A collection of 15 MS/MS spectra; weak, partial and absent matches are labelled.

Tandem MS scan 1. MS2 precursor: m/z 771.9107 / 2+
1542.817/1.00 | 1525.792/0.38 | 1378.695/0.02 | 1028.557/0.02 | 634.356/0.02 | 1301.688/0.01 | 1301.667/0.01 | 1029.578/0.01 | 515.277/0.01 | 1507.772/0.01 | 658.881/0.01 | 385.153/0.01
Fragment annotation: y4 634.356, y8 1028.557, y10 +C[Carbamidomethyl]L 1301.667, b3-17 385.153, b11-18 1378.695, prec 1542.817
Peptide call: QIC[Carbamidomethyl]LSGLHSWK[hydroxyisobutyryl]K (35%); else another sequence or form (65%)

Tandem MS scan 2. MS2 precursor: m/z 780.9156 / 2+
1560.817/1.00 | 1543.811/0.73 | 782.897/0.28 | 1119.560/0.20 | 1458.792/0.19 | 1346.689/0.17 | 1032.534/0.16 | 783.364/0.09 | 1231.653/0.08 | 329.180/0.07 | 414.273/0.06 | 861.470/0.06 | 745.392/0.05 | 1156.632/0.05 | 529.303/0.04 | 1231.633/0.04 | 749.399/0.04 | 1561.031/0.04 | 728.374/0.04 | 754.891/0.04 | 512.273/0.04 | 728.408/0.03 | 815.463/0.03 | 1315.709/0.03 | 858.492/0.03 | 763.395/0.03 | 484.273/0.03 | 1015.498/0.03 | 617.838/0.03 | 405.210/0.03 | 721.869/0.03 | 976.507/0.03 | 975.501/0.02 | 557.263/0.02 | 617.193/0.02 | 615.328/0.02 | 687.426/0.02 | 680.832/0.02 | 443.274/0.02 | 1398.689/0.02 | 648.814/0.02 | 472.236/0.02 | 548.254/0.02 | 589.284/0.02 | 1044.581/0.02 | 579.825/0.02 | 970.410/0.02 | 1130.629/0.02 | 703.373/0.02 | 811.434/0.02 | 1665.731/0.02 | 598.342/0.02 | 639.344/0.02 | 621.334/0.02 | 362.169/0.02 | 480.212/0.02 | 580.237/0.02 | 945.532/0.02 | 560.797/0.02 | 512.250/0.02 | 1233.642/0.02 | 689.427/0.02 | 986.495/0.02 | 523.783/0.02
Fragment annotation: y3 +TER 405.210, y6 +ELK[hydroxyisobutyryl] 861.470, y7 +N 975.501, y8 +G 1032.534, y9 +S 1119.560, y11 +NL 1346.689, b3 +TLN 329.180, b5 +LS 529.303, b10 1156.632, y8-17 1015.498, y12-17(2+) 721.869, b5-17 512.273, prec 1560.817, y7+i 976.507
Peptide call: TLNLSGNELK[hydroxyisobutyryl]TER (90%)
Elemental formula: C65H113N19O25
Bonds covered: 7 of 12
Source protein: Nuclear RNA export factor 1 (Nxf1, Q99JX7)
Residues: 294-306

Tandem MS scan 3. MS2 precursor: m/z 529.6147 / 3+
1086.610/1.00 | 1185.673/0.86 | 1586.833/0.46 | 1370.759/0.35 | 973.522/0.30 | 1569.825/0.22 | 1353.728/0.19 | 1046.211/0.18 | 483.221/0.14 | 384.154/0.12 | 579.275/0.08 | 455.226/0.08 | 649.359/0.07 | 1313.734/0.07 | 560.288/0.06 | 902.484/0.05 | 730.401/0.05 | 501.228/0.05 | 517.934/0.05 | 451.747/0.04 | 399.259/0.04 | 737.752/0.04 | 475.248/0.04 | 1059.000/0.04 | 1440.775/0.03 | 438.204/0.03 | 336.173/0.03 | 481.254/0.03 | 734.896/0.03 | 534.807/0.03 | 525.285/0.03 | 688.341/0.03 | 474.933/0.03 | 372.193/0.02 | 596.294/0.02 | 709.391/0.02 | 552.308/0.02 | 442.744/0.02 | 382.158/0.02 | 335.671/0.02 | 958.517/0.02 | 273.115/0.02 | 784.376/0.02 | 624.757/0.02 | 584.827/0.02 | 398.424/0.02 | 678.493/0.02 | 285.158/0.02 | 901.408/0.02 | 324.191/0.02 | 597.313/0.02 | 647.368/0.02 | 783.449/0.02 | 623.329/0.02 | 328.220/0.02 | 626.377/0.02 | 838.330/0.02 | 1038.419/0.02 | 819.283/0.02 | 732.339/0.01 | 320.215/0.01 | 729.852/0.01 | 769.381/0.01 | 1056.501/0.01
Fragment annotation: y4 560.288, y6 +K[hydroxyisobutyryl]Q 902.484, y6(2+) 451.747, y7 +A 973.522, y8 +L 1086.610, y9 +V 1185.673, y10 +Q 1313.734, y11 +G 1370.759, b5 501.228, y5-18(2+) 335.671, y6-18(2+) 442.744, y8-18(2+) 534.807, y9-17(2+) 584.827, y11-17 1353.728, y12-17 1440.775, b4-18 384.154, b5-18 483.221, prec 1586.833, int GQV 285.158, int LAK[hydroxyisobutyryl] 399.259
Peptide call: ESGQVLAK[hydroxyisobutyryl]QHTFR (90%)
Elemental formula: C69H111N21O22
Bonds covered: 7 of 12
Source protein: Protein-glutamine gamma-glutamyltransferase K (Tgm1, Q9JLF6)
Residues: 674-686

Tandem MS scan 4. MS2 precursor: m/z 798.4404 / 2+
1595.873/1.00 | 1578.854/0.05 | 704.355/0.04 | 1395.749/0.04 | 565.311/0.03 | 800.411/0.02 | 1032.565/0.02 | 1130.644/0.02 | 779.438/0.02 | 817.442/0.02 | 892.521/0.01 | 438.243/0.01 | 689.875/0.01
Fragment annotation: y6 704.355, y7 +I 817.442, y9 +VK[hydroxyisobutyryl] 1130.644, y11 +HQ 1395.749, b5 565.311, b6 +K[hydroxyisobutyryl] 779.438, b7 +I 892.521, y7-17 800.411, y11-17(2+) 689.875, prec 1595.873
Peptide call: LSHQVK[hydroxyisobutyryl]ISEEALR (40%); else another sequence or form (60%)

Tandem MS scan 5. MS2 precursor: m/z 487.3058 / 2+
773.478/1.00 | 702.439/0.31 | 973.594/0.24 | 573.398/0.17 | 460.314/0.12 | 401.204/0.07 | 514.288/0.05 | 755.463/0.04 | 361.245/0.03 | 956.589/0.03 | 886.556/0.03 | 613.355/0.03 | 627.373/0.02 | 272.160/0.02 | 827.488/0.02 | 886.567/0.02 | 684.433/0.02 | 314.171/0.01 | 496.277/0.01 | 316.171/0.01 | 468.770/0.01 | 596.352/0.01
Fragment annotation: y3 +TLK 361.245, y4 +V 460.314, y6 +KN 702.439, b2 +K[hydroxyisobutyryl]G 272.160, b4 +KN 514.288, b5 +V 613.355, b7 +TL 827.488, y6-18 684.433, b4-18 496.277, prec 973.594
Peptide call: K[hydroxyisobutyryl]GKNVTLK (85%); else another sequence or form (15%)
Elemental formula: C43H80N12O13
Bonds covered: 4 of 7
Source protein: Nucleosome assembly protein 1-like 1 (Nap1l1, P28656)
Residues: 264-271

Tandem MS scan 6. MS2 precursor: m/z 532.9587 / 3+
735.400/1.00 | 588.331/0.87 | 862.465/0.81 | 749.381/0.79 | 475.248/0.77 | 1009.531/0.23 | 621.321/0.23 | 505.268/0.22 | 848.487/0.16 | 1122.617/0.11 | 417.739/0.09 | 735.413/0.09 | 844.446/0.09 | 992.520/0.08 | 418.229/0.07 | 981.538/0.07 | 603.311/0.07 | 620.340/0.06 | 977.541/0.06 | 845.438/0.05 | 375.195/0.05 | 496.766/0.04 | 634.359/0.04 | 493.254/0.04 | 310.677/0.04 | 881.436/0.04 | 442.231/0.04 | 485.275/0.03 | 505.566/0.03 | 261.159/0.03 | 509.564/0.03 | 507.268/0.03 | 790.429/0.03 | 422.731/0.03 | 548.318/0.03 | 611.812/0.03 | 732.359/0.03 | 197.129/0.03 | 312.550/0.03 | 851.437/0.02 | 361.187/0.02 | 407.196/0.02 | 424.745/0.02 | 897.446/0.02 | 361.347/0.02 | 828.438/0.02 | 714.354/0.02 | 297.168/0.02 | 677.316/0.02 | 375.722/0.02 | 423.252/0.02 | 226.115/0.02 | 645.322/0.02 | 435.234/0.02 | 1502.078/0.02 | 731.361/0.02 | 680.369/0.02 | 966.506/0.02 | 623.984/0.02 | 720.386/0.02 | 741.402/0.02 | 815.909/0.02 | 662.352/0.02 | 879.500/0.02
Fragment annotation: y4 418.229, y5 +G 475.248, y6 +L 588.331, y7 +F 735.400, y8 +I 848.487, y8(2+) 424.745, b3 +DKY 407.196, b4 +K[hydroxyisobutyryl] 621.321, b5 +Q 749.381, b5(2+) 375.195, b6 +I 862.465, b7 +F 1009.531, b7(2+) 505.268, b8 +L 1122.617, b2-18 226.115, b4-18 603.311, b5-18 731.361, b5-17 732.359, b6-18 844.446, b6-17 845.438, b6-18(2+) 422.731, a7 981.538, int IF 261.159, int KYK[hydroxyisobutyryl]Q 634.359
Peptide call: DKYK[hydroxyisobutyryl]QIFLGGVDK (85%); else another sequence or form (15%)
Elemental formula: C74H117N17O22
Bonds covered: 7 of 12
Source protein: ADP/ATP translocase 2 (Slc25a5, P51881)
Residues: 93-105

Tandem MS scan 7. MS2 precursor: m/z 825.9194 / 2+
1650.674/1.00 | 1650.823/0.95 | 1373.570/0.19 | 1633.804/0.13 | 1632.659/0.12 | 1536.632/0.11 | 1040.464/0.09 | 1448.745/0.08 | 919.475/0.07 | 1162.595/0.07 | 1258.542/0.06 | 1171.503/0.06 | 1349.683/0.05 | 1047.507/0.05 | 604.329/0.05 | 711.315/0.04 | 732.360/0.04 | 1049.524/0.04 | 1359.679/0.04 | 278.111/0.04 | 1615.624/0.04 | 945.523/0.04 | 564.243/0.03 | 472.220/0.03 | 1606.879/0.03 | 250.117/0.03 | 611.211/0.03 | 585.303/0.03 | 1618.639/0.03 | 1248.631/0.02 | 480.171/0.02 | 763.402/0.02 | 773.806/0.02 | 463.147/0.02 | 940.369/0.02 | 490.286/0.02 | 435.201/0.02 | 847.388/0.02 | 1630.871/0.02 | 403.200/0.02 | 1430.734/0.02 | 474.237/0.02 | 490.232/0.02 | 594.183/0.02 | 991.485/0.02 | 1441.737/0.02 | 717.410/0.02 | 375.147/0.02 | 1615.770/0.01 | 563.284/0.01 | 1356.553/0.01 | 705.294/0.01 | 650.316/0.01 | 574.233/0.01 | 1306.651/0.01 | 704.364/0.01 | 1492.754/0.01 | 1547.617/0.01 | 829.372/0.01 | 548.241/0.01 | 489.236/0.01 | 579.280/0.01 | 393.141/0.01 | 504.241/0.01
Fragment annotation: y3 +K[hydroxyisobutyryl]EK 490.286, y4 +N 604.329, y5 +L 717.410, y7 +DS 919.475, y10 +SLE 1248.631, y11 +T 1349.683, y12 +V 1448.745, b4 403.200, b5 +S 490.232, b7 +LE 732.360, b8 +D 847.388, b10 +SL 1047.507, y12-18 1430.734, b5-18 472.220, b6-18 585.303, b8-18 829.372, a7 704.364, prec 1650.823
Peptide call: AMVTSLEDSLNK[hydroxyisobutyryl]EK (40%); else another sequence or form (60%)

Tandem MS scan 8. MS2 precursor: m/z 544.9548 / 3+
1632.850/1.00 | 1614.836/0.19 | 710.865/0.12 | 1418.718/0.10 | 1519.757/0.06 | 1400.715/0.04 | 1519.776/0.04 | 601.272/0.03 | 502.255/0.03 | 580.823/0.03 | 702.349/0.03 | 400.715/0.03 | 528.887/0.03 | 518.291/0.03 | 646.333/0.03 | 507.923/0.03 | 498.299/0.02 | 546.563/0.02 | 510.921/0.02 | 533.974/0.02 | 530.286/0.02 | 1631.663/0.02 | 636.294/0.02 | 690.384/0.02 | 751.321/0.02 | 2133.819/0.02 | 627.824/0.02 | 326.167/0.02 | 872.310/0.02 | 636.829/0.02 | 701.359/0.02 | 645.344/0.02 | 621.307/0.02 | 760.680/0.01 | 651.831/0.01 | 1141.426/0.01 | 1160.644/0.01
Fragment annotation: y5 690.384, y8 +QK[hydroxyisobutyryl]Q 1160.644, y8(2+) 580.823, y9(2+) +E 645.344, y10 +E 1418.718, y11 +T 1519.757, b5 601.272, y9-17(2+) 636.829, y10-18 1400.715, y10-17(2+) 701.359, b3-18 326.167, prec 1632.850
Peptide call: LTEEQK[hydroxyisobutyryl]QIHQHR (85%); else another sequence or form (15%)
Elemental formula: C69H113N23O23
Bonds covered: 6 of 11
Source protein: PX domain-containing protein kinase-like protein (Pxk, Q8BX57)
Residues: 430-441

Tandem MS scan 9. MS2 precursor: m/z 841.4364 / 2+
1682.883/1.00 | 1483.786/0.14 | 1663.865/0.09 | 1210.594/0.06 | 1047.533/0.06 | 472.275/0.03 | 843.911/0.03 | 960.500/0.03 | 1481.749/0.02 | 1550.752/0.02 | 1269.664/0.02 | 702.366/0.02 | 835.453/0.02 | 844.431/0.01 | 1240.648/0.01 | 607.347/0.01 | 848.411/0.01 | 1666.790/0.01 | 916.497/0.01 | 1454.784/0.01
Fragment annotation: y8 960.500, y9 +S 1047.533, y10 +Y 1210.594, y12 +GK[hydroxyisobutyryl] 1481.749, b4 472.275, b7 +YSL 835.453
Peptide call: SLGK[hydroxyisobutyryl]YSLATEEIER (40%); else another sequence or form (60%)

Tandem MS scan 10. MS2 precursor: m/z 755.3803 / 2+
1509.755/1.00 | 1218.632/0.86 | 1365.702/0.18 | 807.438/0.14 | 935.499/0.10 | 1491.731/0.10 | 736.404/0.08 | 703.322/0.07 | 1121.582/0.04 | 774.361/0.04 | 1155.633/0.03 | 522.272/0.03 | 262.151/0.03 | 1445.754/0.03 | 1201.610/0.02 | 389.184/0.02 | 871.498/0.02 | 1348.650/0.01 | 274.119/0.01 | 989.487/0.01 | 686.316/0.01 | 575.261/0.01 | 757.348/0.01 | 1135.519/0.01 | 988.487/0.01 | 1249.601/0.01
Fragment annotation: y2 +SR 262.151, y4 +M[Oxidation]I 522.272, y5 +K[hydroxyisobutyryl] 736.404, y6 +A 807.438, y7 +Q 935.499, y8 +W 1121.582, y9 +P 1218.632, y10 +F 1365.702, b4 389.184, b5 +W 575.261, b6 +Q 703.322, b7 +A 774.361, b8 +K[hydroxyisobutyryl] 988.487, b9 +M[Oxidation] 1135.519, y7-64 871.498, y9-17 1201.610, b3-18 274.119, prec 1509.755, b8+i 989.487
Peptide call: GSFPWQAK[hydroxyisobutyryl]M[Oxidation]ISR (90%)
Elemental formula: C68H104N18O19S
Bonds covered: 9 of 11
Source protein: Haptoglobin (Hp, Q61646)
Residues: 112-123

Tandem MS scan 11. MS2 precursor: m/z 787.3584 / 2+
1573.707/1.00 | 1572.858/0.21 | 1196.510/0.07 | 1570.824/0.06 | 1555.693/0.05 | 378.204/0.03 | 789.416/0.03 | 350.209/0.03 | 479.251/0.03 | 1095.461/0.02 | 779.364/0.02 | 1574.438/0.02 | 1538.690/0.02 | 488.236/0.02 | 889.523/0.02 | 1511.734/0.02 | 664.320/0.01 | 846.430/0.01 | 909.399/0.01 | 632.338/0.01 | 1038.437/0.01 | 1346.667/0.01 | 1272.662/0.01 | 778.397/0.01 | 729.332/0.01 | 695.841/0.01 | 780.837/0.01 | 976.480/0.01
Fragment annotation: y7 909.399, y8 +E 1038.437, y9 +G 1095.461, y10 +T 1196.510, b2 +K[hydroxyisobutyryl]Y 378.204, b3 +T 479.251, a2 350.209, prec 1573.707
Peptide call: K[hydroxyisobutyryl]YTGEDFDEDLR (40%); else another sequence or form (60%)

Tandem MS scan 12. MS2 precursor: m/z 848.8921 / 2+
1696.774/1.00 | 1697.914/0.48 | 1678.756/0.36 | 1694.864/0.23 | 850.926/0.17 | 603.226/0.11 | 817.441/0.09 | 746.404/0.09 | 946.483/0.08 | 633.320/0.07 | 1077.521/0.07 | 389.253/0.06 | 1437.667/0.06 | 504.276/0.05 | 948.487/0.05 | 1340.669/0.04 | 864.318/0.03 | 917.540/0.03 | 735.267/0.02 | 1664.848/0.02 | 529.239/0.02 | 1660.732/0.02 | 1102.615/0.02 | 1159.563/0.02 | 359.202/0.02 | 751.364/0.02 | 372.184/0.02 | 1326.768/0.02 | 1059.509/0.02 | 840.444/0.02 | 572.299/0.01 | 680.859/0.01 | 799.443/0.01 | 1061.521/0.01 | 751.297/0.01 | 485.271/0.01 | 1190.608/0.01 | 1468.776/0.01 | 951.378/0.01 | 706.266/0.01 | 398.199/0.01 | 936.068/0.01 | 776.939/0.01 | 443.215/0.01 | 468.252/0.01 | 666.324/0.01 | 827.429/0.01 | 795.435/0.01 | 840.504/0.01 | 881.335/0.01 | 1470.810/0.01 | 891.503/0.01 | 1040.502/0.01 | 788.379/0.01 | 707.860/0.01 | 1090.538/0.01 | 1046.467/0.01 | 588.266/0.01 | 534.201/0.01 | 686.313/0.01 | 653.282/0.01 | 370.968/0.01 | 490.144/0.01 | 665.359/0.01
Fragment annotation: y2 +K[hydroxyisobutyryl]R 389.253, y3 +D 504.276, y4 +E 633.320, y5 +L 746.404, y6 +A 817.441, y7 +E 946.483, y8 +M 1077.521, y9 +L 1190.608, y11 +SC[Carbamidomethyl] 1437.667, b6 751.297, b8 +EA 951.378, y8-18 1059.509, b4-17 490.144, b5-17 603.226, prec 1696.774, int EALE 443.215, int C[Carbamidomethyl]LME 534.201
Peptide call: QMSC[Carbamidomethyl]LMEALEDK[hydroxyisobutyryl]R (90%)
Elemental formula: C68H117N19O25S3
Bonds covered: 9 of 12
Source protein: Golgi apparatus protein 1 (Glg1, Q61543)
Residues: 1085-1097

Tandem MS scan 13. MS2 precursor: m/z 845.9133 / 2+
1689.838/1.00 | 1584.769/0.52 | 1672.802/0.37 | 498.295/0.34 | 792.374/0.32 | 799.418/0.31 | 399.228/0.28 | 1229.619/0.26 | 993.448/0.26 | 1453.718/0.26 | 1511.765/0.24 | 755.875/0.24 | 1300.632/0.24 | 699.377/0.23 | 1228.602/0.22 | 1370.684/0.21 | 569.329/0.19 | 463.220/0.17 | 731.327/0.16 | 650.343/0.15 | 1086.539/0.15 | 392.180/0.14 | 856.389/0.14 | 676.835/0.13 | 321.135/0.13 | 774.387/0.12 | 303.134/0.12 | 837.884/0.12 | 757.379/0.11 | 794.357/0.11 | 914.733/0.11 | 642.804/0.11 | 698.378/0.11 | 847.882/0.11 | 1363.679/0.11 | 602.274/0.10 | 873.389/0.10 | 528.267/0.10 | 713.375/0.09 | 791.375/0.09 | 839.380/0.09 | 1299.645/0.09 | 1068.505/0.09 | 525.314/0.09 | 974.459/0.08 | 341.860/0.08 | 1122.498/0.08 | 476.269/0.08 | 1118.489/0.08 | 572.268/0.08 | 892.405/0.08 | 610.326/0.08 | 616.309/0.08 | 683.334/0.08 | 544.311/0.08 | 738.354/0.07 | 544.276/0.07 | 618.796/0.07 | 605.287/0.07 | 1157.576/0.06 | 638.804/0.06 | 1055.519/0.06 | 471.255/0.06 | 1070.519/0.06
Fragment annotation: no assignments
Peptide call: no reliable match

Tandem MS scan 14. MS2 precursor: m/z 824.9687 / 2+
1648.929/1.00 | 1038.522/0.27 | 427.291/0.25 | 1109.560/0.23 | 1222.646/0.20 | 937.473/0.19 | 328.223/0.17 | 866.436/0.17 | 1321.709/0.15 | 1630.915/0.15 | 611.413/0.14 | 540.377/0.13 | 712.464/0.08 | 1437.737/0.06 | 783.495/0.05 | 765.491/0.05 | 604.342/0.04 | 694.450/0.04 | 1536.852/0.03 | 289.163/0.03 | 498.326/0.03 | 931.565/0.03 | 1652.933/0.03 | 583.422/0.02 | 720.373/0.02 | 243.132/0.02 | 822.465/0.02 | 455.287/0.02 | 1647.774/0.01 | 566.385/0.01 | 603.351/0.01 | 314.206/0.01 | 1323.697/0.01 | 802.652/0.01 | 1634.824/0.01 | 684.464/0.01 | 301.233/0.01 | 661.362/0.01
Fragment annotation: y3 +GGR 289.163, y6 +TTL 604.342, y8 +FD 866.436, y9 +A 937.473, y10 +T 1038.522, y11 +A 1109.560, y12 +L 1222.646, y13 +V 1321.709, y13(2+) 661.362, b2 +LK[hydroxyisobutyryl] 328.223, b3 +V 427.291, b4 +L 540.377, b5 +A 611.413, b6 +T 712.464, b7 +A 783.495, b6-18 694.450, b7-18 765.491, a5 583.422, a6 684.464, prec 1648.929, int K[hydroxyisobutyryl]V 314.206, int K[hydroxyisobutyryl]VLA 498.326
Peptide call: LK[hydroxyisobutyryl]VLATAFDTTLGGR (90%)
Elemental formula: C74H125N19O23
Bonds covered: 8 of 14
Source protein: Heat shock 70 kDa protein 4 (Hspa4, Q61316)
Residues: 220-234

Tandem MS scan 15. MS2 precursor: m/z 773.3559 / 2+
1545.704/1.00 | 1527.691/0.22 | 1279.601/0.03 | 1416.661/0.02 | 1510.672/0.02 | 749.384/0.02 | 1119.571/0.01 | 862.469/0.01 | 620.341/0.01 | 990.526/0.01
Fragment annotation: y4 620.341, y5 +E 749.384, y6 +L 862.469, y7 +Q 990.526, y8 +E 1119.571, y9 +C[Carbamidomethyl] 1279.601, y10 +H 1416.661, prec 1545.704
Peptide call: EHC[Carbamidomethyl]EQLEK[hydroxyisobutyryl]C[Carbamidomethyl]VK (35%); else another sequence or form (65%)

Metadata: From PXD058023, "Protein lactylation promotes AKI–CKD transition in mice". Origin (species): Mus musculus. The sample was digested using trypsin. MS/MS acquired on timsTOF Pro. Note that fragments of known charge are reported as if singly charged.